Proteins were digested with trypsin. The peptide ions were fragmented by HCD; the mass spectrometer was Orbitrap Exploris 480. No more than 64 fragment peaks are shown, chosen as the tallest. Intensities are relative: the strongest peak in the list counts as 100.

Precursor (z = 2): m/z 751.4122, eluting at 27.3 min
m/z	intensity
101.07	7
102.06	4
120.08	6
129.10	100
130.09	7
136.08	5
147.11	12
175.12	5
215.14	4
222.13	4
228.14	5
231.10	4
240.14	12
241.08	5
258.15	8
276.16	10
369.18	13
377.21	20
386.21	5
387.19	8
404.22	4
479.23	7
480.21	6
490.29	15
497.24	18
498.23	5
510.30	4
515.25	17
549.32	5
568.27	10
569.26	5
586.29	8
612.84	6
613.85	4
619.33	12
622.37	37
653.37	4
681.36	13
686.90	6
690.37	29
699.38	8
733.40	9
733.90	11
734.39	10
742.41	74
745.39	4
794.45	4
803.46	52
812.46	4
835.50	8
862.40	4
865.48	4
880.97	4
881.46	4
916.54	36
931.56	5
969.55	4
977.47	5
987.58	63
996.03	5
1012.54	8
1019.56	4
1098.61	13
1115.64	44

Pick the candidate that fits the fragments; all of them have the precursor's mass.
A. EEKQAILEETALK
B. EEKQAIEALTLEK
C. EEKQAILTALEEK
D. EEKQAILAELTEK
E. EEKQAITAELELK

D (EEKQAILAELTEK). How many b and y ions does each candidate match? 13 for A, 14 for B, 15 for C, 18 for D and 11 for E.

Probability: 99%
Marked peaks: 129.10: y1-18, 742.41: parent-18^2+, 987.58: y9, 803.46: y7, 1115.64: y10, 622.37: y11^2+, 916.54: y8, 690.37: y6, 377.21: y3, 497.24: b4-18, 515.25: b4, 490.29: y4, 1098.61: y10-17, 369.18: b3-18, 681.36: b6-18, 147.11: y1, 619.33: y5, 276.16: y2, 568.27: b5-18, 258.15: y2-18, 387.19: b3, 1012.54: b9, 699.38: b6, 586.29: b5, 130.09: y1-17, 101.07: Imm-Q, 686.90: y12^2+, 386.21: EKQ internal, 549.32: y10-18^2+, 241.08: b2-18, 498.23: b4-17, 569.26: b5-17, 613.85: y11-17^2+, 231.10: a2, 102.06: a1, 794.45: b7-18, 812.46: b7, 215.14: LT internal, 865.48: b8-18